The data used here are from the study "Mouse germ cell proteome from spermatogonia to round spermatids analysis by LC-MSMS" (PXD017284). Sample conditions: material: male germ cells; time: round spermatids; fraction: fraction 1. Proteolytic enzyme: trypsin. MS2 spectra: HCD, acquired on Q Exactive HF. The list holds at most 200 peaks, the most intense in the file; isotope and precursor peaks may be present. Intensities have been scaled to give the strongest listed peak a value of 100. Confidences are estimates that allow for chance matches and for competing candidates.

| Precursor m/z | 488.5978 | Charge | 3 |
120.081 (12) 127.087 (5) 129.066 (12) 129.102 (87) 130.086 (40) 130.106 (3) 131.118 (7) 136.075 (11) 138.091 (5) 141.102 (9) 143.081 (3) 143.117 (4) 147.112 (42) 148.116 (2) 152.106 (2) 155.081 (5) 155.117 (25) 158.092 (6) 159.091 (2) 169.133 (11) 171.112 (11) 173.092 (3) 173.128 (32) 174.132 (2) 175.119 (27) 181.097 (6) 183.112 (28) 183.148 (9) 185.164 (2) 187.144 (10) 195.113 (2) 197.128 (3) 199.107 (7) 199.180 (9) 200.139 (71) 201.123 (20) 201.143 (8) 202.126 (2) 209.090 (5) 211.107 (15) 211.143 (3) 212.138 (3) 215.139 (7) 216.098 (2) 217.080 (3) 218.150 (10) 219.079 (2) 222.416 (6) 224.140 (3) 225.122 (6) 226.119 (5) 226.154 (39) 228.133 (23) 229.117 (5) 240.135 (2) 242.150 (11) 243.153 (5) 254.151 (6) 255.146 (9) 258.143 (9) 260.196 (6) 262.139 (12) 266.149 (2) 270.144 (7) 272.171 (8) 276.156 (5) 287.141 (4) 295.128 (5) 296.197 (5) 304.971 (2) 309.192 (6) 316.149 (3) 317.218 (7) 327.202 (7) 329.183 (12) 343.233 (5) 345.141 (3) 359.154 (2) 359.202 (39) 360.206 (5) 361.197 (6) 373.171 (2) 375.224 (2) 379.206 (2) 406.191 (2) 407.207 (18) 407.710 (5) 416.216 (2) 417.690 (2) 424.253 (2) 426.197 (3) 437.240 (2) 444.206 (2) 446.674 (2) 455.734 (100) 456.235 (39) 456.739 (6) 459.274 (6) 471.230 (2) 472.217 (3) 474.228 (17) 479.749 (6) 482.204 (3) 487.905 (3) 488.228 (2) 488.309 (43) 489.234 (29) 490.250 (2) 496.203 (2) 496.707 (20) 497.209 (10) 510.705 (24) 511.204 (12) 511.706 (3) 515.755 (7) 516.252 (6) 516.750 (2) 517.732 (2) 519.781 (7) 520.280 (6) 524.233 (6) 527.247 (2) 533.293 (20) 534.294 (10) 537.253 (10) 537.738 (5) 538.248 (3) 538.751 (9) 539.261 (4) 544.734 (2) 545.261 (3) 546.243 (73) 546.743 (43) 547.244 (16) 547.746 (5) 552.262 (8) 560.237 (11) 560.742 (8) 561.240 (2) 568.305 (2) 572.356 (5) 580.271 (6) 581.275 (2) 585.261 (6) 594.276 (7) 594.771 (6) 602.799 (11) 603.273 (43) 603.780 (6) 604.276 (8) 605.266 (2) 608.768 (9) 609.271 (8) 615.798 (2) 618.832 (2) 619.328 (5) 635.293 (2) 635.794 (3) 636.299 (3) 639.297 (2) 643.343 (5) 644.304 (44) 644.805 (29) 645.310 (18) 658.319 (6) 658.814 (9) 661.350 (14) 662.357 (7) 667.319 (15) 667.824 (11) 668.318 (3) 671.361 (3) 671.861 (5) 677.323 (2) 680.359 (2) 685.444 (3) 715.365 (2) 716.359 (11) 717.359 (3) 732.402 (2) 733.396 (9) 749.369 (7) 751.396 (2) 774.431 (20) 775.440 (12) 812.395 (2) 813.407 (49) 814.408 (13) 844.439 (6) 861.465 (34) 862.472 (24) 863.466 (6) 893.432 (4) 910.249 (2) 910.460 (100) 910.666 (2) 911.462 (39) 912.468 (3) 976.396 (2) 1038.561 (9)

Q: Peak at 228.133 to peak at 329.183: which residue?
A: Peak-to-peak difference 101.050; matches threonine (T), residue mass 101.048.

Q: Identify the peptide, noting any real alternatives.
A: NLTPKPPIEDSPR [firm]

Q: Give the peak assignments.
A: 175.119 = y1+ +R; 272.171 = y2+ +P; 359.202 = y3+ +S; 474.228 = y4+ +D; 603.273 = y5+ +E; 716.359 = y6+ +I; 813.407 = y7+ +P; 407.207 = y7++; 910.460 = y8+ +P; 455.734 = y8++; 1038.561 = y9+ +K; 519.781 = y9++; 568.305 = y10++ +P; 379.206 = y10+++; 618.832 = y11++ +T; 228.133 = b2+ +NL; 329.183 = b3+ +T; 158.092 = y1-NH3+; 255.146 = y2-NH3+; 585.261 = y5-H2O+; 893.432 = y8-NH3+; 211.107 = b2-NH3+; 200.139 = a2+; 309.192 = int. TPK-H2O; 327.202 = int. TPK; 424.253 = int. TPKP; 437.240 = int. PPIE; 552.262 = int. PPIED; 639.297 = int. PPIEDS; 201.143 = a2+ isotope; 360.206 = y3+ isotope; 407.710 = y7++ isotope; 456.235 = y8++ isotope; 456.739 = y8++ 2nd isotope; 520.280 = y9++ isotope; 604.276 = y5+ isotope; 717.359 = y6+ isotope; 814.408 = y7+ isotope; 911.462 = y8+ isotope; 912.468 = y8+ 2nd isotope